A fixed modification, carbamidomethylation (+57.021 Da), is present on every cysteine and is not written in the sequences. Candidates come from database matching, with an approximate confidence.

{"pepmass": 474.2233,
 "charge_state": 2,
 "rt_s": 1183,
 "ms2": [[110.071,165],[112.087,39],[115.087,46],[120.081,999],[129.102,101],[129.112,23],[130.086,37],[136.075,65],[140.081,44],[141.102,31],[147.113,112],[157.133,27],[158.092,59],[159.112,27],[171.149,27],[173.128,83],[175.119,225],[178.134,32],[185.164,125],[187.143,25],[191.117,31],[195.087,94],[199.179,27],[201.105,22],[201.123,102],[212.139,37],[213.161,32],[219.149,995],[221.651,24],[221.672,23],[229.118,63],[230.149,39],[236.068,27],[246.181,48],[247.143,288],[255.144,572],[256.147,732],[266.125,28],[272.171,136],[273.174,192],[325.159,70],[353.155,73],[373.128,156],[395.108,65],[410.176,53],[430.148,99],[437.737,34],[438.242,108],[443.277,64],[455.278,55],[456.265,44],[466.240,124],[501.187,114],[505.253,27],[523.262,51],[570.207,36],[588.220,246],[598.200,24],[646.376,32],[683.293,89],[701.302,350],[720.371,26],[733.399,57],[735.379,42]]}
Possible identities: {"FVLSAGHGC": "99%"}
PTMs: only the fixed ones; Formula: C41H62N12O12S; Bond coverage: 6 of 8; Neutral mass: 946.432 Da; Order not fixed by the main ion series: F1-V2, G8-C9
Fragment ions: 236.068 -> y2 +GC; 373.128 -> y3 +H; 430.148 -> y4 +G; 501.187 -> y5 +A; 588.220 -> y6 +S; 701.302 -> y7 +L; 247.143 -> b2 +FV; 570.207 -> y6-H2O; 683.293 -> y7-H2O; 219.149 -> a2; 173.128 -> int. LS-CO; 185.164 -> int. VL-CO; 195.087 -> int. GH; 201.123 -> int. LS; 213.161 -> int. VL; 266.125 -> int. AGH; 353.155 -> int. SAGH; 110.071 -> imm H; 120.081 -> imm F

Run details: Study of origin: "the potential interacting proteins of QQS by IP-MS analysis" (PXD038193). The sample was prepared from Arabidopsis thaliana. Protease for the digest: trypsin. Mass spectrometer: LTQ. Fragmentation method: HCD.